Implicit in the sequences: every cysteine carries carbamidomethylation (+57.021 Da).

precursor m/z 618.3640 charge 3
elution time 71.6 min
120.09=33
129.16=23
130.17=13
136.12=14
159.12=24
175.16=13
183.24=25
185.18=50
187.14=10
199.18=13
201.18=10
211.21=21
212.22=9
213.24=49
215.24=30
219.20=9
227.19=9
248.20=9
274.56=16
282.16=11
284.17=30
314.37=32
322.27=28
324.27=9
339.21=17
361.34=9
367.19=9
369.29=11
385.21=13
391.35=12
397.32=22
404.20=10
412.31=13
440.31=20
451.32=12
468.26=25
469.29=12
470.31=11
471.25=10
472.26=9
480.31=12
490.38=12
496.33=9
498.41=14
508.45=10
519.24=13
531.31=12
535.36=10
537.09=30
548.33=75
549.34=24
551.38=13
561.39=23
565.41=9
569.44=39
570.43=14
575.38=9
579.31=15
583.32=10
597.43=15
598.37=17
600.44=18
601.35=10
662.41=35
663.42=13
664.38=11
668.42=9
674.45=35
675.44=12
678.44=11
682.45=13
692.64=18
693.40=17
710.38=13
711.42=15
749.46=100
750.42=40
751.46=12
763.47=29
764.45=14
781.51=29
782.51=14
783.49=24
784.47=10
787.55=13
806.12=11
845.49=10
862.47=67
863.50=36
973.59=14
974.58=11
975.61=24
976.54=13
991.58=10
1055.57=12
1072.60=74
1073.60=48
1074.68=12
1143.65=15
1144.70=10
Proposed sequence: EIILKGPEWILAEITK, near certain
Mods: none
Calculated mass: 1852.0710 Da
Matched intensity: 22%
Backbone bonds with an ion: 12 of 15
Protein: NADH dehydrogenase [ubiquinone] flavoprotein 1, mitochondrial (A0A913WYR8)
Taxon: Exaiptasia diaphana
Precursor neutral mass: 1852.070 Da
Ion assignments:
immonium W: 159.12
a2+: 215.24
y2+: 248.20
y3+: 361.34
b4-H2O+: 451.32
y4+: 490.38
y5+: 561.39
b5+: 597.43
y10++: 600.44
y6+: 674.45
y6+ iso1: 675.44
b12++: 682.45
y13++: 749.46
y7+: 787.55
y14++: 806.12
y15++: 862.47
y8+: 973.59
y8+ iso1: 974.58

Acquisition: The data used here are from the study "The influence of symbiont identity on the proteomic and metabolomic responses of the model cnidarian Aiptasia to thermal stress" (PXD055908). Species: Exaiptasia diaphana. Host fraction separated from symbionts by centrifugation, freeze-dried; proteins from metabolite-extraction pellet by filter-aided prep (SDC, reduction, alkylation, trypsin), C18 desalting; nanoLC C18 gradient, Orbitrap Fusion Lumos DDA top-20 HCD, ion-trap MS2. Protein cleavage by trypsin. The measurements used Orbitrap Fusion Lumos as the mass spectrometer and HCD for fragmentation. Fragment masses are of low resolution, good to about 0.5 m/z.